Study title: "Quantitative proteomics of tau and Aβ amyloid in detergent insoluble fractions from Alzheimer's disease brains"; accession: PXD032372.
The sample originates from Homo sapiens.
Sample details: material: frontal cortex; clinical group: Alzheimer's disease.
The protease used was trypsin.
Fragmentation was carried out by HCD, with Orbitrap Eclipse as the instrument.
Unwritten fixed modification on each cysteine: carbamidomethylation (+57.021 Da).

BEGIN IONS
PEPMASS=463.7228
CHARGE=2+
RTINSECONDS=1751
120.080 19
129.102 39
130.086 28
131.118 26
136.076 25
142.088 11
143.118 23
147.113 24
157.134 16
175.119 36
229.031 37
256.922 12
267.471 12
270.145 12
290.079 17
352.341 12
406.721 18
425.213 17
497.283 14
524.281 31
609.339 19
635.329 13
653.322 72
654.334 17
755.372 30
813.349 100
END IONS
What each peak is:
y1: 175.119
y3: 425.213
y4: 524.281
y5: 653.322
y6: 813.349
int(CE): 290.079
immonium Y: 136.076
Sequence: ICEVYSR (0.99)
Chemical formula: C39H63N11O13S; Mass error: -1.8 ppm; Explained intensity: 44%; Bond coverage: 5 of 6; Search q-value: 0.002; Precursor neutral mass: 925.431 Da; Order not shown by the fragments: Y5-S6